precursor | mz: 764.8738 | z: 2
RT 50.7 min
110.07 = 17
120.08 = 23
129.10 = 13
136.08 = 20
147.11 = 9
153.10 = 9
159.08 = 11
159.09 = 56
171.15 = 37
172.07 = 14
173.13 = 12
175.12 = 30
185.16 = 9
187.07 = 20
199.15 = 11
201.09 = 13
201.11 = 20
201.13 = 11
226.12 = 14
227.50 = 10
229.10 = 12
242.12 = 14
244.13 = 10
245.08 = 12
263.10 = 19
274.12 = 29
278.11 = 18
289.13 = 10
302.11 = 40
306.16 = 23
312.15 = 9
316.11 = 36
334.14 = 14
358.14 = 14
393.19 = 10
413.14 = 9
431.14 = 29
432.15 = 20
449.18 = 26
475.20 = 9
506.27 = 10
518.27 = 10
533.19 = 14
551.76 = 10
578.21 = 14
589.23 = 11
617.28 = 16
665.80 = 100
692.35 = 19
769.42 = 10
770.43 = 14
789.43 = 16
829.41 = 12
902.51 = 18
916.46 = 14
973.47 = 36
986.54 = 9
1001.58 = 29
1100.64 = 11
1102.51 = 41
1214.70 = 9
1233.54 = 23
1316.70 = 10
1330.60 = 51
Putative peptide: VVPMEGSHWLSMR
Posterior probability: 99%
Other possibilities: nothing close
Modified residues: none | Calculated mass: 1527.7326 Da | Precursor mass error: +0.3 ppm | Explained intensity: 51% | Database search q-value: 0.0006 | Protein: glucuronosyltransferase (UGT1A6, A0AAA9T4Q6) | Residues: 53-65 | Observed mass: 1527.733 Da | Specificity: one end was not made by the enzyme | Order taken from the database: none
Fragment ions:
- y1 +R, 175.12
- y2 +M, 306.16
- y3 +S, 393.19
- y4 +L, 506.27
- y5 +W, 692.35
- y6 +H, 829.41
- y7 +S, 916.46
- y8 +G, 973.47
- y9 +E, 1102.51
- y9^2, 551.76
- y10 +M, 1233.54
- y10^2, 617.28
- y11 +P, 1330.60
- y11^2, 665.80
- b2 +VV, 199.15
- y2-NH3, 289.13
- a2, 171.15
- internal-EG-CO, 159.08
- internal-LS-CO, 173.13
- internal-EG, 187.07
- internal-PM-CO, 201.11
- internal-LS, 201.13
- internal-PM, 229.10
- internal-PME, 358.14
- immonium H, 110.07
- immonium W, 159.09

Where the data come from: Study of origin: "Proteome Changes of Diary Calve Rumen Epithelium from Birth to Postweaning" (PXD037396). Source organism: Bos taurus. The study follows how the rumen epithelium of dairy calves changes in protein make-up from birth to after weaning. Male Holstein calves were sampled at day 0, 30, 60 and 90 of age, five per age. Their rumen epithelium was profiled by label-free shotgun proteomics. Sample conditions: strain: Holstein; material: rumen epithelium. The protease used was trypsin. Acquisition details: instrument Q Exactive HF, fragmentation HCD.